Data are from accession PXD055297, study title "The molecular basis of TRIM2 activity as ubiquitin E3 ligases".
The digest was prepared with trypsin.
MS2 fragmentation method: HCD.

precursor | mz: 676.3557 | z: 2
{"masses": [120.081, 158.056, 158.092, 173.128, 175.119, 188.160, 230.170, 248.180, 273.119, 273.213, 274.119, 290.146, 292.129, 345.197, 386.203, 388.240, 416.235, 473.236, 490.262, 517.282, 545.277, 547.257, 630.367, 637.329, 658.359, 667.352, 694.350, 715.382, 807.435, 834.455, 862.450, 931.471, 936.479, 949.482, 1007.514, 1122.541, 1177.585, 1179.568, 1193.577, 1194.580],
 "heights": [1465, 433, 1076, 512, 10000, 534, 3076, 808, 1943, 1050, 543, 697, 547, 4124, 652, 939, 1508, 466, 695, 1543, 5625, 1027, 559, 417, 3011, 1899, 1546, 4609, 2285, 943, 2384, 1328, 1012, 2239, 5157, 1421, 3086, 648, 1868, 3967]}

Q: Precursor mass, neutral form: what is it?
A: Evaluating 2 × (m/z − 1.00728) gives 1350.697 Da.

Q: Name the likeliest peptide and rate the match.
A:
1. [+229.1629]-DAEIGFSLDR - 99%

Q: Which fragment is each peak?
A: Imm-F = 120.081, y1-NH3 = 158.092, y1 = 175.119, tag ion = 230.170, y2-NH3 = 273.119, internal-GFS-H2O = 274.119, y2 = 290.146, internal-GFS = 292.129, b1 = 345.197, y3-NH3 = 386.203, a2 = 388.240, b2 = 416.235, y4-NH3 = 473.236, y4 = 490.262, a3 = 517.282, b3 = 545.277, a4 = 630.367, y5 = 637.329, b4 = 658.359, prec-H2O^2+ = 667.352, y6 = 694.350, b5 = 715.382, y7 = 807.435, a6 = 834.455, b6 = 862.450, b7-H2O = 931.471, y8 = 936.479, b7 = 949.482, y9 = 1007.514, b9 = 1177.585

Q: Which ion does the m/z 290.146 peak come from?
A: The ion y2 gives the peak at m/z 290.146; it corresponds to the last 2 residues (DR), charge 1+.

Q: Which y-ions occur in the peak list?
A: y1, y2, y4, y5, y6, y7, y8 and y9.